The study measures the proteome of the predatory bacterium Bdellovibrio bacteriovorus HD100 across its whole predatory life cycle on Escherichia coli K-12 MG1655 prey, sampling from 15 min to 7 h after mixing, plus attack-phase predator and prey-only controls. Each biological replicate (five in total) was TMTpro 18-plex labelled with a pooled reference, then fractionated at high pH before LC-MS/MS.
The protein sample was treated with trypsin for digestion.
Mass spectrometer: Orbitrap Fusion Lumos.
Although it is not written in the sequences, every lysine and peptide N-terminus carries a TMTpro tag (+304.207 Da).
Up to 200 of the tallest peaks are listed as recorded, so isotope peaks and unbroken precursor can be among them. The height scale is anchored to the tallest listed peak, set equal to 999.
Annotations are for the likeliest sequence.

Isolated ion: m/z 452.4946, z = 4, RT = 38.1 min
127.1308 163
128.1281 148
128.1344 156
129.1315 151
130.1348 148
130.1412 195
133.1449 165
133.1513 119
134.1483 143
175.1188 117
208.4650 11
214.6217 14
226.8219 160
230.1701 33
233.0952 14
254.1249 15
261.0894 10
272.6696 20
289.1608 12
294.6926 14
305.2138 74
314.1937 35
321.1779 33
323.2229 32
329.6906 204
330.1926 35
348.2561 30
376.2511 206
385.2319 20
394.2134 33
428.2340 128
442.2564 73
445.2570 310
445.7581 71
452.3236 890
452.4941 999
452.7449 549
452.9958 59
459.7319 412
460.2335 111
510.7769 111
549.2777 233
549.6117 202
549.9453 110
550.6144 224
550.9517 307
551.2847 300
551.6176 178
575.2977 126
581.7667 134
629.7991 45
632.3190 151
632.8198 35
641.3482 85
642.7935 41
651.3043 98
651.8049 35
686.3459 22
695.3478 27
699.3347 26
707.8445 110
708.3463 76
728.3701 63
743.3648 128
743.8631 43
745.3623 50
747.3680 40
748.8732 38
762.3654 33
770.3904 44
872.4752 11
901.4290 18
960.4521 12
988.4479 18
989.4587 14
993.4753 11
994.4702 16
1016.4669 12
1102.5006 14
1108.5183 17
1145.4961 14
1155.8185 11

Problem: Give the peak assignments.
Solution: reporter = 127.13, reporter = 128.13, reporter = 128.13, reporter = 129.13, reporter = 130.13, reporter = 130.14, reporter = 133.14, reporter = 133.15, reporter = 134.15, y1 = 175.12, y3-17^2+ = 214.62, internal ME-28 = 233.10, internal ME = 261.09, y4^2+ = 272.67, intact tag = 305.21, y2-17 = 314.19, y5-17^2+ = 321.18, b3^2+ = 323.22, y5^2+ = 329.69, y5^2+ isotope = 330.19, a1 = 348.26, b1 = 376.25, y6^2+ = 394.21, y3-17 = 428.23, prec^4+ = 452.49, prec^4+ isotope = 452.74, prec^4+ 2nd isotope = 453.00, y7^2+ = 459.73, y7^2+ isotope = 460.23, b6^2+ = 510.78, b7^2+ = 575.30, y9^2+ = 581.77, b8^2+ = 632.32, b8^2+ isotope = 632.82, y5-17 = 641.35, y10-17^2+ = 651.30, y10-17^2+ isotope = 651.80, y11-17^2+ = 707.84, y11-17^2+ isotope = 708.35, y6-17 = 770.39, b5-17 = 872.48, y7-17 = 901.43, y9-17 = 1145.50

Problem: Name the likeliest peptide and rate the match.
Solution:
1) AIREDMENVNRR 99%

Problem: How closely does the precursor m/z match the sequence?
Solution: The theoretical value, m/z 452.4946, yields a relative error of +0.1 ppm.